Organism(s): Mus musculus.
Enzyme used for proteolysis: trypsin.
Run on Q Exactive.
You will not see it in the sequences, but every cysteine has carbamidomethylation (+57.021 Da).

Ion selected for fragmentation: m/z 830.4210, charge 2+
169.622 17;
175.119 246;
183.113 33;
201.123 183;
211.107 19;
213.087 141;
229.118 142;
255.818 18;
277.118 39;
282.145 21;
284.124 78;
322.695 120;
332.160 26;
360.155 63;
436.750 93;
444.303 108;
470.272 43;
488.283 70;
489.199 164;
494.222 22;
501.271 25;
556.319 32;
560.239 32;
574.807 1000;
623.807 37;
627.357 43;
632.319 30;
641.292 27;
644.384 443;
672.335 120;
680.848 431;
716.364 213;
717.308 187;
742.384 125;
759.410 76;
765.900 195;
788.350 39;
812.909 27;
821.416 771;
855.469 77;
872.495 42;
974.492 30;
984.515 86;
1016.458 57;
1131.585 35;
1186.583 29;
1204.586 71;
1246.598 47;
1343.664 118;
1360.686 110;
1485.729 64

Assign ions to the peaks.
175.119 → y1
201.123 → a2
211.107 → b2-H2O
213.087 → int(PD)
229.118 → b2
277.118 → int(FE)
282.145 → b3-H2O
284.124 → int(APD)
360.155 → int(PDF)
436.750 → y7(2+)
444.303 → y3
470.272 → int(AELR)
489.199 → int(PDFE)
494.222 → b5-H2O
501.271 → y8(2+)
556.319 → y4-NH3
574.807 → y9(2+)
623.807 → y10-NH3(2+)
627.357 → y5-NH3
632.319 → y10(2+)
641.292 → b6-H2O
644.384 → y5
672.335 → y11-NH3(2+)
680.848 → y11(2+)
716.364 → y12(2+)
717.308 → int(PDFELD)
742.384 → y6-NH3
759.410 → y6
765.900 → y13(2+)
788.350 → b7
821.416 → p-H2O(2+)
855.469 → y7-NH3
872.495 → y7
984.515 → y8-NH3
1016.458 → b9
1131.585 → y9-NH3
1246.598 → y10-NH3
1343.664 → y11-NH3
1360.686 → y11
1485.729 → b13

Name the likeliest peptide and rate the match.
EVAPDFELDAELRR
Estimated probability: 99%

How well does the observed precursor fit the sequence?
We calculate m/z 830.4205, so the error is +0.6 ppm.

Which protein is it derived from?
Titin (Ttn, A2ASS6), residues 22560 to 22573.

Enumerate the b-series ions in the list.
b2, b7, b9 and b13.

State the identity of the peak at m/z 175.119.
m/z 175.119 is assigned as y1, that is, the last residue (R), charge 1+.